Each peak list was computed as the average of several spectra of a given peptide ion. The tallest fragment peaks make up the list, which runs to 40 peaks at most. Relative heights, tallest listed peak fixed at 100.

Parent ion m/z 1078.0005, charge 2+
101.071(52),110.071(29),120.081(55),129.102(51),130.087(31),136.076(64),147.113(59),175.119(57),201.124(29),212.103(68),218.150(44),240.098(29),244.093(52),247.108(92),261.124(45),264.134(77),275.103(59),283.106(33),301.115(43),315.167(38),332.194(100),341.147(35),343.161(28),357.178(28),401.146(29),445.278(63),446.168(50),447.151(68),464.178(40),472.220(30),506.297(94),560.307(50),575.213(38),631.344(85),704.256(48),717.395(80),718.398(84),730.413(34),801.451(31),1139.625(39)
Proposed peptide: QYGDQEFTGAEQAVADINAK
ID confidence: 90%
Alternative assignments: none
PTMs: none; Taxon: Escherichia coli
Interpreted peaks: 101.071 a1 | 120.081 Imm-F | 129.102 y1-H2O | 130.087 y1-NH3 | 136.076 Imm-Y | 147.113 y1 | 201.124 y2-NH3 | 218.150 y2 | 244.093 internal-DQ | 264.134 a2 | 275.103 b2-NH3 | 301.115 internal-GDQ | 315.167 y3-NH3 | 332.194 y3 | 343.161 internal-DIN | 357.178 internal-AVAD | 445.278 y4 | 446.168 b4-H2O | 447.151 b4-NH3 | 464.178 b4 | 560.307 y5 | 575.213 b5-NH3 | 631.344 y6 | 704.256 b6-NH3 | 730.413 y7 | 801.451 y8

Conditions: The specimen is from Escherichia coli. Precursor fragmentation: HCD.